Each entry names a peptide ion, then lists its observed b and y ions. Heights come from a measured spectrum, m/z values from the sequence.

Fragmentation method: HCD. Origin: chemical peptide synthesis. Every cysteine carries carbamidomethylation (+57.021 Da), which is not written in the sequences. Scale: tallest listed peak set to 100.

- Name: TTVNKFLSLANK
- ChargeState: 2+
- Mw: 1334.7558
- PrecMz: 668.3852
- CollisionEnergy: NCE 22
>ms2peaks
567.338,100 y10++
792.461,95 y7
532.309,60 y5
261.156,52 y2
645.393,46 y6
1034.599,45 y9
804.461,38 b7
332.193,32 y3
1075.615,31 b10
203.103,30 b2
617.861,30 y11++
544.309,28 b5
147.113,26 y1
920.556,26 y8
445.277,25 y4
517.803,24 y9++
691.377,24 b6
416.214,23 b4
1004.578,23 b9
1133.668,22 y10
1189.658,22 b11
891.493,12 b8

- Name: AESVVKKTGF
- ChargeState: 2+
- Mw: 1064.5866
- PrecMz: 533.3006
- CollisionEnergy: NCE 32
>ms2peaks
433.261,100 y8++
201.087,76 b2
679.414,66 y6
580.345,50 y5
452.250,39 y4
865.514,39 y8
288.119,37 b3
497.782,30 y9++
778.482,14 y7
166.086,12 y1
340.211,12 y6++
389.745,12 y7++
223.108,11 y2
387.187,10 b4
324.155,6 y3
450.761,4 b9++
742.446,4 b7
486.256,3 b5
843.493,3 b8
422.250,2 b8++
994.557,2 y9
900.515,1 b9

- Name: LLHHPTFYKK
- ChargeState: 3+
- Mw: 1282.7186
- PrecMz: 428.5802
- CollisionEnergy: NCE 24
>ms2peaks
529.283,100 y8++
392.224,42 y6++
783.440,41 y6
585.825,39 y9++
460.753,21 y7++
147.113,17 y1
251.150,17 b4++
501.293,17 b4
364.234,16 b3
227.175,15 b2
585.340,13 y4
920.499,11 y7
686.387,8 y5
350.200,6 b6++
275.208,4 y2
438.271,4 y3
569.314,4 b9++
1009.525,4 b8
423.735,2 b7++
505.266,2 b8++
846.462,2 b7
293.173,1 y4++

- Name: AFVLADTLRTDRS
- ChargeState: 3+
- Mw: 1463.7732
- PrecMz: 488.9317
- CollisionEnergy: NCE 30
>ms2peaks
623.841,100 y11++
574.307,70 y10++
517.765,35 y9++
219.113,31 b2
106.050,19 y1
424.733,17 y7++
262.151,6 y2
318.181,6 b3
482.246,4 y8++
478.226,1 y4

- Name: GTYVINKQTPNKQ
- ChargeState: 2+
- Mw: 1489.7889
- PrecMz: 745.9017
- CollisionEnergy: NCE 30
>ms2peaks
147.076,100 y1
421.208,93 b4
1070.595,90 y9
322.140,85 b3
486.267,85 y4
957.511,83 y8
1005.536,57 b9
275.171,38 y2
585.336,38 y10++
666.867,38 y11++
587.315,30 y5
843.468,30 y7
1216.632,20 b11
1169.664,19 y10
904.489,17 b8
535.801,16 y9++
715.373,16 y6
389.214,12 y3
534.292,12 b5
159.076,7 b2

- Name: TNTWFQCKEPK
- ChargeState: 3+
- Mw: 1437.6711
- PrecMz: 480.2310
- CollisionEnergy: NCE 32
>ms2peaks
244.166,100 y2
936.461,44 y7
468.734,43 y7++
216.098,40 b2
661.334,38 y5
789.392,38 y6
612.298,25 y9++
561.774,24 y8++
147.113,17 y1
669.319,9 y10++
501.303,8 y4
317.146,6 b3
373.208,6 y3
1122.540,5 y8
395.200,4 y6++
331.171,2 y5++

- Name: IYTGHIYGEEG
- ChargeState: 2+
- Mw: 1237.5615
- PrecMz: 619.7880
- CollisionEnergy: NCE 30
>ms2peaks
572.283,100 b5
962.421,97 y9
1034.494,97 b9
277.155,66 b2
685.367,55 b6
205.082,50 y2
1125.485,37 y10
905.452,29 b8
848.430,26 b7
804.352,13 y7
861.374,13 y8
378.202,11 b3
517.751,11 b9++
391.146,5 y4
554.209,5 y5

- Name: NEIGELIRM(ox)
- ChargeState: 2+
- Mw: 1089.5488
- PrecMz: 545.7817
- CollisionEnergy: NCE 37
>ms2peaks
244.093,100 b2
734.387,92 y6
166.053,63 y1
847.471,36 y7
548.323,23 y4
357.177,19 b3
322.154,16 y2
435.238,15 y3
677.365,11 y5